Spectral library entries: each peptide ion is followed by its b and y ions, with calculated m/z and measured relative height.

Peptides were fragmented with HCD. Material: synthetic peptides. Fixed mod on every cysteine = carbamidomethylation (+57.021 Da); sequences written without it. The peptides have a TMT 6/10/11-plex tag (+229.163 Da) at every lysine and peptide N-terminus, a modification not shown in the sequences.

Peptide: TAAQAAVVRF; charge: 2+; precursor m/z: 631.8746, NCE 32
m/z: 166.086, rel: 5, id: y1
m/z: 322.187, rel: 8, id: y2
m/z: 331.218, rel: 27, id: b1
m/z: 402.255, rel: 22, id: b2
m/z: 421.256, rel: 6, id: y3
m/z: 473.292, rel: 19, id: b3
m/z: 549.335, rel: 78, id: b9^2
m/z: 591.361, rel: 11, id: y5
m/z: 601.351, rel: 30, id: b4
m/z: 662.398, rel: 19, id: y6
m/z: 672.388, rel: 36, id: b5
m/z: 743.425, rel: 100, id: b6
m/z: 790.457, rel: 22, id: y7
m/z: 842.493, rel: 73, id: b7
m/z: 861.494, rel: 40, id: y8
m/z: 932.531, rel: 68, id: y9
m/z: 941.562, rel: 31, id: b8

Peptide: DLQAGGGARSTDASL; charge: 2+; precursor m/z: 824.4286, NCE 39
m/z: 132.102, rel: 4, id: y1
m/z: 219.134, rel: 10, id: y2
m/z: 345.197, rel: 100, id: b1
m/z: 458.281, rel: 23, id: b2
m/z: 528.293, rel: 7, id: b9^2
m/z: 571.809, rel: 1, id: b10^2
m/z: 586.340, rel: 26, id: b3
m/z: 622.333, rel: 2, id: b11^2
m/z: 657.377, rel: 10, id: b4
m/z: 679.847, rel: 32, id: b12^2
m/z: 714.398, rel: 6, id: b5
m/z: 715.365, rel: 3, id: b13^2
m/z: 758.881, rel: 3, id: b14^2
m/z: 771.420, rel: 5, id: b6
m/z: 828.441, rel: 8, id: b7
m/z: 899.478, rel: 6, id: b8
m/z: 934.459, rel: 1, id: y10
m/z: 991.480, rel: 5, id: y11
m/z: 1062.517, rel: 6, id: y12
m/z: 1190.576, rel: 5, id: y13
m/z: 1303.660, rel: 6, id: y14

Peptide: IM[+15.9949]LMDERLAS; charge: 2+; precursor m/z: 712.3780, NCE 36
m/z: 177.087, rel: 3, id: y2
m/z: 343.254, rel: 28, id: b1
m/z: 446.272, rel: 13, id: y4
m/z: 490.290, rel: 4, id: b2
m/z: 567.796, rel: 8, id: b7^2
m/z: 575.315, rel: 100, id: y5
m/z: 603.374, rel: 5, id: b3
m/z: 624.338, rel: 2, id: b8^2
m/z: 659.857, rel: 7, id: b9^2
m/z: 690.342, rel: 3, id: y6
m/z: 734.414, rel: 5, id: b4
m/z: 821.382, rel: 4, id: y7
m/z: 849.441, rel: 18, id: b5
m/z: 934.466, rel: 4, id: y8
m/z: 978.484, rel: 2, id: b6
m/z: 1081.502, rel: 2, id: y9

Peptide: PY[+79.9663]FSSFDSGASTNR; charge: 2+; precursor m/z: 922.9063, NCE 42
m/z: 175.119, rel: 61, id: y1
m/z: 289.162, rel: 14, id: y2
m/z: 327.223, rel: 3, id: b1
m/z: 390.210, rel: 9, id: y3
m/z: 477.242, rel: 13, id: y4
m/z: 548.279, rel: 8, id: y5
m/z: 570.253, rel: 24, id: b2
m/z: 605.300, rel: 12, id: y6
m/z: 692.332, rel: 100, id: y7
m/z: 717.321, rel: 14, id: b3
m/z: 804.353, rel: 7, id: b4
m/z: 807.359, rel: 8, id: y8
m/z: 891.385, rel: 5, id: b5
m/z: 954.428, rel: 6, id: y9
m/z: 1038.453, rel: 3, id: b6
m/z: 1041.460, rel: 6, id: y10
m/z: 1128.492, rel: 9, id: y11
m/z: 1153.480, rel: 13, id: b7
m/z: 1275.560, rel: 5, id: y12
m/z: 1297.534, rel: 2, id: b9

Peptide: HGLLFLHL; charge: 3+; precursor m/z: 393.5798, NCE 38
m/z: 132.102, rel: 4, id: y1
m/z: 184.118, rel: 94, id: b1^2
m/z: 212.629, rel: 17, id: b2^2
m/z: 269.161, rel: 92, id: y2
m/z: 325.713, rel: 7, id: b4^2
m/z: 367.229, rel: 38, id: b1
m/z: 382.245, rel: 10, id: y3
m/z: 424.251, rel: 100, id: b2
m/z: 529.313, rel: 7, id: y4
m/z: 537.335, rel: 66, id: b3
m/z: 642.397, rel: 2, id: y5
m/z: 650.419, rel: 34, id: b4
m/z: 797.487, rel: 8, id: b5

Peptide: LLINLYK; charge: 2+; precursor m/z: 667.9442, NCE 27
m/z: 343.254, rel: 100, id: b1
m/z: 376.276, rel: 47, id: y1
m/z: 456.338, rel: 100, id: b2
m/z: 539.339, rel: 60, id: y2
m/z: 569.422, rel: 82, id: b3
m/z: 652.423, rel: 27, id: y3
m/z: 683.465, rel: 29, id: b4
m/z: 766.466, rel: 82, id: y4
m/z: 796.549, rel: 42, id: b5
m/z: 879.550, rel: 48, id: y5
m/z: 959.613, rel: 21, id: b6
m/z: 992.634, rel: 59, id: y6